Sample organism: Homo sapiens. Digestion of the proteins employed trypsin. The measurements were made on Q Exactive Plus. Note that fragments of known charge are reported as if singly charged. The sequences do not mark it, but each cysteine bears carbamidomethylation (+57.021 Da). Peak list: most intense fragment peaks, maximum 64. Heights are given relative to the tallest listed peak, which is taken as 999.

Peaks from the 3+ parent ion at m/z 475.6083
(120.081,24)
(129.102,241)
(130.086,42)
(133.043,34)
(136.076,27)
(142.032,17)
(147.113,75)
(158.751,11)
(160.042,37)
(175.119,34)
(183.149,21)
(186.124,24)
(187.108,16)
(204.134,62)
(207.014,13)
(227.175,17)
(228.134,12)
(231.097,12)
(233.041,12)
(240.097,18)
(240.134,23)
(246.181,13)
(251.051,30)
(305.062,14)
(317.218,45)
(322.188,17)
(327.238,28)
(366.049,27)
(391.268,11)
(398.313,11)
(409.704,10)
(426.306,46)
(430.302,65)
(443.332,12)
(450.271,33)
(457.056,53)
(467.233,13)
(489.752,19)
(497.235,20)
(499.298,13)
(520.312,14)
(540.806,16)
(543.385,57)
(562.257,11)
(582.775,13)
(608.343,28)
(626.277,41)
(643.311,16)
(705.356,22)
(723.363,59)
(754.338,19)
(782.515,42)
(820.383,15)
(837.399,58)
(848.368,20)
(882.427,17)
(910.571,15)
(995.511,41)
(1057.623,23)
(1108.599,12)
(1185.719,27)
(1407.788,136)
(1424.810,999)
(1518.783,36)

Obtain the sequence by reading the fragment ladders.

Neutral mass 1423.803 Da (precursor m/z 475.6083, 3+).

y series, read from the C-terminus, beginning at water plus a proton (19.018):
y1 147.113: +128.095 = K
y2 204.134: +57.021 = G
y3 317.218: +113.084 = L/I
y4 430.302: +113.084 = L/I
y5 543.385: +113.083 = L/I
y? 1057.623: +514.238 = a gap, left open
y? 1185.719: +128.096 = K
Taking the last y ion from MH+ leaves 239.09 = a gap, left open

The b ions, taken from the N-terminus, build up from a proton (1.007):
b? 240.097: +239.090 = a gap, left open
b? 497.235: +257.138 = perhaps E + K, or R + T (order unknown)
b? 626.277: +129.042 = E
b? 754.338: +128.061 = Q
b? 882.427: +128.089 = K
b? 995.511: +113.084 = L/I
b? 1108.599: +113.088 = L/I
Subtracting water and the last b ion from MH+: 298.20 = a gap, left open

Across the two ladders, b 497.235 to the complement of y 1057.623: 129.04 = E

These singly charged ions give only part of the sequence: [239.090]KEEQKLLLGK. I and L are not distinguished.

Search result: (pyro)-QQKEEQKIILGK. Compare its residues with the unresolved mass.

- (pyro)-QQ: calculated 239.091, observed 239.090
The whole peptide comes to 1423.803 Da, against 1423.803 measured.

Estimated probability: 0.99
Labelled peaks:
y1-H2O	129.102
y1-NH3	130.086
y1	147.113
y2-H2O	186.124
y2-NH3	187.108
y2	204.134
b2	240.097
y3	317.218
y4	430.302
b8-NH3++	489.752
b4	497.235
y9-H2O++	520.312
y5	543.385
b5	626.277
b6	754.338
y7-NH3	782.515
b7	882.427
y8-H2O	910.571
b8	995.511
y9	1057.623
b9	1108.599
y10	1185.719
parent	1424.810